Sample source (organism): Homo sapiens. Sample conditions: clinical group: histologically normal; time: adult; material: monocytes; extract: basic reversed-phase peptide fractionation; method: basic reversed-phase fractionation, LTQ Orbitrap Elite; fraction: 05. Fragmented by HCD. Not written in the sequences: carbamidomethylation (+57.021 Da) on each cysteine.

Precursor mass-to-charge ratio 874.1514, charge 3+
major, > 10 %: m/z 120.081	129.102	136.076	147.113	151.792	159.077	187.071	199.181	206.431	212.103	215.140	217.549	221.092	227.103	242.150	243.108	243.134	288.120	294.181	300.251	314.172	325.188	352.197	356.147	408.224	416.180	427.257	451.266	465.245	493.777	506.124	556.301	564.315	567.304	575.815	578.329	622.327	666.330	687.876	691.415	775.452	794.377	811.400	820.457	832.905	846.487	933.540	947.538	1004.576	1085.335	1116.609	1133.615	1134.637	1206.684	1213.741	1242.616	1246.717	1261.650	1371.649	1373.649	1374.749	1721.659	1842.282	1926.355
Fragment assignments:
147.11,y1 +K
294.18,y2 +F
408.22,y3 +N
465.25,y4 +G
578.33,y5 +L
691.42,y6 +L
820.46,y7 +E
933.54,y8 +L
1004.58,y9 +A
1246.72,y11 +LE
215.14,b2 +TI
352.20,b3 +H
451.27,b4 +V
775.45,b7 +PNI
846.49,b8 +A
947.54,b9 +T
1133.62,b11 +GE
567.30,b11^2
1261.65,b12 +Q
1374.75,b13 +L
687.88,b13^2
129.10,y1-18
1116.61,y10-17
493.78,b10-18^2
622.33,b12-18^2
159.08,int TG
187.07,int GE
212.10,int PN
242.15,int QL
243.13,int LE
288.12,int TGE
314.17,int LEA
325.19,int PNI
416.18,int TGEQ
427.26,int LLEA
120.08,imm. F
Matches:
1. TIHVPNIATGEQLLEALELLGNFK, firm
Mods: none
Calculated monoisotopic mass: 2619.4272 Da
Precursor error: +2.0 ppm
Backbone bonds with an ion: 18 of 23
Organism: Homo sapiens